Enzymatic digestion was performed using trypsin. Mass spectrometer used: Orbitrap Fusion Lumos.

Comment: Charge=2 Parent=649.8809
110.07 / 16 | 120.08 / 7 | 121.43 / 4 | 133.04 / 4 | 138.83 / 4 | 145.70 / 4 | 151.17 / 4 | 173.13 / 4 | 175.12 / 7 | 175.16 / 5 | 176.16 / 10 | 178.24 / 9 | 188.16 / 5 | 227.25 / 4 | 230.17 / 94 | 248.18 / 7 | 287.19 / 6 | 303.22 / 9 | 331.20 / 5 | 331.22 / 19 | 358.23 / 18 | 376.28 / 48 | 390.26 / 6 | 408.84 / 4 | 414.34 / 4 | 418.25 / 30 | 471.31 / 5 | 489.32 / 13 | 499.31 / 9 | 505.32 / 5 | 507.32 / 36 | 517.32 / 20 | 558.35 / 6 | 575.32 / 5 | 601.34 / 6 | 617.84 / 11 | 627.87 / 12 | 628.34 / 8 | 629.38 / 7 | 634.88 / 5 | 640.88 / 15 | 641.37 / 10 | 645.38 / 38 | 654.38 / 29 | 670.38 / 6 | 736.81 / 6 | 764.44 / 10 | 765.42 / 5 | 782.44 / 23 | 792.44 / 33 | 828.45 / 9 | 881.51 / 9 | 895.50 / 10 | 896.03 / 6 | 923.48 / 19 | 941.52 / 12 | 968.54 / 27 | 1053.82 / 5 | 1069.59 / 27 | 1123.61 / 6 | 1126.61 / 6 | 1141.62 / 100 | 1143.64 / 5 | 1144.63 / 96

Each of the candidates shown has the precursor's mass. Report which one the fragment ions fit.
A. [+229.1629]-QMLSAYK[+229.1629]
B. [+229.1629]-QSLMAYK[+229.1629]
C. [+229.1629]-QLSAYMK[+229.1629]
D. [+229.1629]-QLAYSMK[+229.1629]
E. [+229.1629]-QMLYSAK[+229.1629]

[+229.1629]-QLSAYMK[+229.1629], option C.

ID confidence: 98%
Assigned peaks:
230.17,tag ion
358.23,b1
376.28,y1
471.31,b2
507.32,y2
558.35,b3
629.38,b4
640.88,parent-H2O++
641.37,parent-NH3++
670.38,y3
764.44,a5
792.44,b5
828.45,y5
923.48,b6